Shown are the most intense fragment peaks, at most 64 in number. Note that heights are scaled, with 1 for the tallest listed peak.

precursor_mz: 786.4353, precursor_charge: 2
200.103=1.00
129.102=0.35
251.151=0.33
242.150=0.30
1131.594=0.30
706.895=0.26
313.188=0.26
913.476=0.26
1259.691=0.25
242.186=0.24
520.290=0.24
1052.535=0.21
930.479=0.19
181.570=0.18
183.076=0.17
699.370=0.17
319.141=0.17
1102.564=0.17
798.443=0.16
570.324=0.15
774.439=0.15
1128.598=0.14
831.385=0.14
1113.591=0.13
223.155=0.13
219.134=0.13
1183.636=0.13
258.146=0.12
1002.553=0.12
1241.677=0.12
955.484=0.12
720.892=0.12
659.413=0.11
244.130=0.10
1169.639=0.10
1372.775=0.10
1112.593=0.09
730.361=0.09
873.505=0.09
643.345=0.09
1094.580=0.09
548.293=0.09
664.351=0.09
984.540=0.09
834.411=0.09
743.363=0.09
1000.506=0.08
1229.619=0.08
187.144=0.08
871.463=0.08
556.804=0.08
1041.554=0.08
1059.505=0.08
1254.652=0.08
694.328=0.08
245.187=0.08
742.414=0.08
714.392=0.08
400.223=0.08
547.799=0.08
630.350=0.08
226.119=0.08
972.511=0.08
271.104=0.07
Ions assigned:
y2	245.19
y7	659.41
y8	774.44
y9	873.51
y10	1002.55
y11	1131.59
y12	1259.69
y12²⁺	630.35
y13	1372.78
b2	200.10
b3	313.19
b5	570.32
b6	699.37
b7	798.44
b8	913.48
b9	1041.55
b10	1112.59
b10²⁺	556.80
b11	1183.64
b13²⁺	664.35
b14²⁺	720.89
y10-H2O	984.54
y11-H2O	1113.59
y12-H2O	1241.68
y14-NH3²⁺	742.41
b2-NH3	183.08
b10-H2O	1094.58
b10-H2O²⁺	547.80
b10-NH3²⁺	548.29
internal QL	242.15
internal LK	242.19
internal DK	244.13
internal KE	258.15
Sequences that fit:
1. AQLKEEVDKAASGLL (99%)
Modifications: none; Monoisotopic mass: 1570.8566 Da; Precursor error: -0.4 ppm; Intensity explained: 57%; Backbone bonds with an ion: 12 of 14; Protein: Medium-chain acyl-CoA ligase ACSF2, mitochondrial (ACSF2, Q96CM8); Species: Homo sapiens

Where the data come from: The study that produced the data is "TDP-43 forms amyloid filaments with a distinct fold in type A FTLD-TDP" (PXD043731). The sample under study is from Homo sapiens. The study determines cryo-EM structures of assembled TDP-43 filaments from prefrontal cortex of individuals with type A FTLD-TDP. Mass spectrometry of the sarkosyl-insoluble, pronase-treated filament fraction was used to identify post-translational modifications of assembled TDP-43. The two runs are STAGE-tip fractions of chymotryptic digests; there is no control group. Peptides were produced with chymotrypsin as the protease. Acquired on Orbitrap Eclipse with HCD.